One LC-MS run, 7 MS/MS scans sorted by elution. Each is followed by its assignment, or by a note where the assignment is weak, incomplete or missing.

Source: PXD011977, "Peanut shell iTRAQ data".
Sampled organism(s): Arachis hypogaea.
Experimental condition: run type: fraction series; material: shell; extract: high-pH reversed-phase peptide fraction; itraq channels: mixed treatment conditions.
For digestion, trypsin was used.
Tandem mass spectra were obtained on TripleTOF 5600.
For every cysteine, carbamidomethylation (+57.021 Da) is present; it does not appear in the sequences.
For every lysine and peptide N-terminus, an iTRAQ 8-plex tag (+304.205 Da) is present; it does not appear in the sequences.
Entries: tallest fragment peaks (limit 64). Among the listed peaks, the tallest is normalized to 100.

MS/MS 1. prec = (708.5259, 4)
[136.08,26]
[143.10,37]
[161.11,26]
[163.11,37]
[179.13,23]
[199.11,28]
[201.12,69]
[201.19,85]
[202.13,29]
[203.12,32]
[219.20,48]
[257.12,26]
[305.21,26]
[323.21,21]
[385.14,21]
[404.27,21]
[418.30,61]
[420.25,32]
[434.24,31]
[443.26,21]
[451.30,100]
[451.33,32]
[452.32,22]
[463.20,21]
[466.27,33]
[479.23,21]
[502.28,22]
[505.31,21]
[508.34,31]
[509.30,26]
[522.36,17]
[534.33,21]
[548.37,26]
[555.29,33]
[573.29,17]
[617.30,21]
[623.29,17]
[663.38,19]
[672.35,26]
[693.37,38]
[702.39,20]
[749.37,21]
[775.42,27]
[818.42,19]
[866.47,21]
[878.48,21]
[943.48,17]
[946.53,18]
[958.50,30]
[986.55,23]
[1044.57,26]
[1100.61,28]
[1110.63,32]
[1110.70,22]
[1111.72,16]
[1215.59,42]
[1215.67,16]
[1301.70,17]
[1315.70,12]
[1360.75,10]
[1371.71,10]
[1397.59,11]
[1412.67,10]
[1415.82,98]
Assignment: no peptide assigned

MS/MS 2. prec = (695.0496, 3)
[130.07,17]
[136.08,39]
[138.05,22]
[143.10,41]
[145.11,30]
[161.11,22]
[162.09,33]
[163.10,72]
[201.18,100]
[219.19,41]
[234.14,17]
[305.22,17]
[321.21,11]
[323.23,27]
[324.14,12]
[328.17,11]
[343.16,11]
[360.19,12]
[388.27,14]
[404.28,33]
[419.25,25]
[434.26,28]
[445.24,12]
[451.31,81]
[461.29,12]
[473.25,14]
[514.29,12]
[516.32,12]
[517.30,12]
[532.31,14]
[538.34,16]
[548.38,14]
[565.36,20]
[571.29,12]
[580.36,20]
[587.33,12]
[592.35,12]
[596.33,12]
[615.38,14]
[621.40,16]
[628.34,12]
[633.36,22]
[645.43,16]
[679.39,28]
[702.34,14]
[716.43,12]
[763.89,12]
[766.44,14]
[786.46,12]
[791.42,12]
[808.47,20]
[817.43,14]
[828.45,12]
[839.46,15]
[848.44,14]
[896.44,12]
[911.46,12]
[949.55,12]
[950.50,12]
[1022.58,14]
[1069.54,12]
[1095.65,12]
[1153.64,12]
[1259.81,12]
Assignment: no peptide assigned

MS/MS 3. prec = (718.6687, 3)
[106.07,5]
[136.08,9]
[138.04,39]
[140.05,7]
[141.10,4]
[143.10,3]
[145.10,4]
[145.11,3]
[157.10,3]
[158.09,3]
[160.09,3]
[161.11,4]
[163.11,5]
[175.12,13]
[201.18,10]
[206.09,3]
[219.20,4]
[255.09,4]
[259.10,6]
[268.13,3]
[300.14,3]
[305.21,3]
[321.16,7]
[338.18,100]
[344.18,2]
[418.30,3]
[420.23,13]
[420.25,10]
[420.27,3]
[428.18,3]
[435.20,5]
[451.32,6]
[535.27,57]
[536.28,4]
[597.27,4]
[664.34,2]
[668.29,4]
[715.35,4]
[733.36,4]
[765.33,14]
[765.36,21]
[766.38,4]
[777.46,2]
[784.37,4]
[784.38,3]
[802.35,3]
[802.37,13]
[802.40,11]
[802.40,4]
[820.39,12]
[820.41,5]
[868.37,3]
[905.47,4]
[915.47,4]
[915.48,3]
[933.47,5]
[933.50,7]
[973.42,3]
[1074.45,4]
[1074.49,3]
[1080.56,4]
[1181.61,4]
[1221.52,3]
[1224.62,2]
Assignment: not identified

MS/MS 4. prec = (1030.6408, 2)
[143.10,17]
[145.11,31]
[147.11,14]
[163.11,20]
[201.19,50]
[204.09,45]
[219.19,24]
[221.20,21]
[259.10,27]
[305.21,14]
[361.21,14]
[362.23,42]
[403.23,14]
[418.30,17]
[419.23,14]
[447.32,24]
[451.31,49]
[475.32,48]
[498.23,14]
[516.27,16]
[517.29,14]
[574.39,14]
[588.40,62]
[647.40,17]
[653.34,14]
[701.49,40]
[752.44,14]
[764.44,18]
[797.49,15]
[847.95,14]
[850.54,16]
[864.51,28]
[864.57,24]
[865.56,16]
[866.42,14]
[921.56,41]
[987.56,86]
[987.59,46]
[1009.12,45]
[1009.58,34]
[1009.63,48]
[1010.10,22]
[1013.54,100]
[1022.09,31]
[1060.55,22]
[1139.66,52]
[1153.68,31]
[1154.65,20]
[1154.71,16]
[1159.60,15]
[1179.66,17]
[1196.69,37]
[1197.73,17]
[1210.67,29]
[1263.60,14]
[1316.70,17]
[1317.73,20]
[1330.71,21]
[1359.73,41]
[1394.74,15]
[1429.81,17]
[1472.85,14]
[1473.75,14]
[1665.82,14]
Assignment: no reliable match

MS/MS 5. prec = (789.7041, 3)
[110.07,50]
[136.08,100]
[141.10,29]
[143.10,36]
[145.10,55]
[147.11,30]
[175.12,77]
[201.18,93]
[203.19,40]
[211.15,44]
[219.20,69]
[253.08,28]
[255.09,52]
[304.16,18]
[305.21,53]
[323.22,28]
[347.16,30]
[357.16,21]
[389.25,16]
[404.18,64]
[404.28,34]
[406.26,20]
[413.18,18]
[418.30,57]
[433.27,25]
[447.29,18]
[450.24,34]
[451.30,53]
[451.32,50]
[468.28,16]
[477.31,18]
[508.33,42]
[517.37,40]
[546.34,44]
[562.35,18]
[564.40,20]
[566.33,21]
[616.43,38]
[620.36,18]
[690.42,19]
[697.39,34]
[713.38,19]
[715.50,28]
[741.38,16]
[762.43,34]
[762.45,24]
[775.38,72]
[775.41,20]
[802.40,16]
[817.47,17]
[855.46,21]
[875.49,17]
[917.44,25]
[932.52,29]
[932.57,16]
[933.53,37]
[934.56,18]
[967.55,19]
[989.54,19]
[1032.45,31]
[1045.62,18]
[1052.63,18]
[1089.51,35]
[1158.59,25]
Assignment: TAYGYNDVFDEPAMGWAR
How sure: 0.75
Other possibilities: -
Matched peaks: 175.12 y1 | 917.44 y8 | 1032.45 y9 | 406.26 b1 | 697.39 b4 | 1089.51 b7 | 136.08 immonium Y

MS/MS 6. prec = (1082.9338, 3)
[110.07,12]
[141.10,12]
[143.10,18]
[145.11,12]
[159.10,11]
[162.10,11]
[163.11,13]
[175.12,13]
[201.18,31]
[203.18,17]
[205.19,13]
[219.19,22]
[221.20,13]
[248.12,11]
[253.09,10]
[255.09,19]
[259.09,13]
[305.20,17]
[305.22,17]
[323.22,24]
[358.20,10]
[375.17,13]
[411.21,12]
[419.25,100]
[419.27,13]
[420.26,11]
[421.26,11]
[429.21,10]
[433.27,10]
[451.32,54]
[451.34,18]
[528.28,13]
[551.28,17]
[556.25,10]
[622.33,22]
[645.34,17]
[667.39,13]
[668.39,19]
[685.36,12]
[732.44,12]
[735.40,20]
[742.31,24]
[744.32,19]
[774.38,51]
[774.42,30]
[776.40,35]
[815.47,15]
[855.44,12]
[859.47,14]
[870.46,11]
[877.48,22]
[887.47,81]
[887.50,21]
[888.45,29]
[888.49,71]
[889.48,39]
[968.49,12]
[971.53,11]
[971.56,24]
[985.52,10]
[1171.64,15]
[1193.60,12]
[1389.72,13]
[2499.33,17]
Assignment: unknown

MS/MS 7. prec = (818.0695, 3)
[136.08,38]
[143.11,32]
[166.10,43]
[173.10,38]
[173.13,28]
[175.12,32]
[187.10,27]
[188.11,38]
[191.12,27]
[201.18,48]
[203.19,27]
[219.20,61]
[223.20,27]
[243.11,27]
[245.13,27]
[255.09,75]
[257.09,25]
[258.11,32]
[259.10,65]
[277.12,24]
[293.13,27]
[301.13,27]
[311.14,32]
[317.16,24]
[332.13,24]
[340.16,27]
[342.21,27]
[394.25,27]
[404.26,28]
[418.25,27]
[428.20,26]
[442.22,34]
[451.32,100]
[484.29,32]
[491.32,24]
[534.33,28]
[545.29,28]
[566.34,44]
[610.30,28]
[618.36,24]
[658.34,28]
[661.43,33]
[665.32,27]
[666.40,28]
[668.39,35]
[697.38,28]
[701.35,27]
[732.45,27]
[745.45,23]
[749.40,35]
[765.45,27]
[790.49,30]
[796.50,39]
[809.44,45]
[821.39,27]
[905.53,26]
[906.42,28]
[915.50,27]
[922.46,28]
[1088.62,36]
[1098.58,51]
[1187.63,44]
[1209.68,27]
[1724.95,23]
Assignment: unknown